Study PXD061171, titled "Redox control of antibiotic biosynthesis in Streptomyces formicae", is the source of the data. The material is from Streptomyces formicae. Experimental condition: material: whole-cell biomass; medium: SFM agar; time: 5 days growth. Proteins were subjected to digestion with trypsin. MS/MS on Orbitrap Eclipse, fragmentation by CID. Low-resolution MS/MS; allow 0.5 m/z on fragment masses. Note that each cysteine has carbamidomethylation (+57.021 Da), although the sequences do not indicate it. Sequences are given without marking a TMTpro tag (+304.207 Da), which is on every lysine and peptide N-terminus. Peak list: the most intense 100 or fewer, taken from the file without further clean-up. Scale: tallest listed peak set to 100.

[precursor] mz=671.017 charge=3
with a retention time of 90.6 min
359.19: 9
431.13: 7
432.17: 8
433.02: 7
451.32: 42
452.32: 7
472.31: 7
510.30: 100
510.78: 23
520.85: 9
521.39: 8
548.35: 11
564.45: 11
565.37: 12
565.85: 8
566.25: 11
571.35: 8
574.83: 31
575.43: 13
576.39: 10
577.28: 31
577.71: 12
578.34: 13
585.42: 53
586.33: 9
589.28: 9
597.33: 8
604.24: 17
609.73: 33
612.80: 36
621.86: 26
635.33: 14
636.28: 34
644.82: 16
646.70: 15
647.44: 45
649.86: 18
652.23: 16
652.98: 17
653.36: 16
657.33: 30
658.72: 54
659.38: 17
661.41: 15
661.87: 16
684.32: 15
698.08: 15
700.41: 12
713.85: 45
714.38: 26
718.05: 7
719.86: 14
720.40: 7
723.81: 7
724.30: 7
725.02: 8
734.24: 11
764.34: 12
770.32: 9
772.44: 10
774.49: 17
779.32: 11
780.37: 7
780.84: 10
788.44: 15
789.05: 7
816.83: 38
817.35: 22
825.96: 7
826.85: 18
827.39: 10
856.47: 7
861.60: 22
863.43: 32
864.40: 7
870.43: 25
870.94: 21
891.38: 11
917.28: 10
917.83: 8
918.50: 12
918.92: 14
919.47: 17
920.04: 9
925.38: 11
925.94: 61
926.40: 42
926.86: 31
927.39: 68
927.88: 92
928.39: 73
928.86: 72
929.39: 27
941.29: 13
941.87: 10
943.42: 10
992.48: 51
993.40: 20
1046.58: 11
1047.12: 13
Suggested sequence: GWWEEYRDILSPR (confidence 99%)
PTMs: only the fixed ones; Calculated monoisotopic mass: 2010.0284 Da; Matched intensity: 23%; Backbone bonds with an ion: 10 of 12; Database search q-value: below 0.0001; From protein: Putative DNA-binding protein (KY5_5009c, A0A291QET7); Location: 106-118; Organism: Streptomyces formicae; Order not shown by the fragments: G1-W2, W3-E4
Labelled peaks: 510.30 y8++, 585.42 y5, 992.48 b5, 713.85 b8++, 863.43 b4, 574.83 y9++, 870.43 b11++, 993.40 b5 iso1, 826.85 b10++, 918.92 b12++, 700.41 y6, 548.35 b2, 770.32 b9++, 359.19 y3, 586.33 y5 iso1, 565.85 y9-H2O++, 472.31 y4, 864.40 b4 iso1, 856.47 y7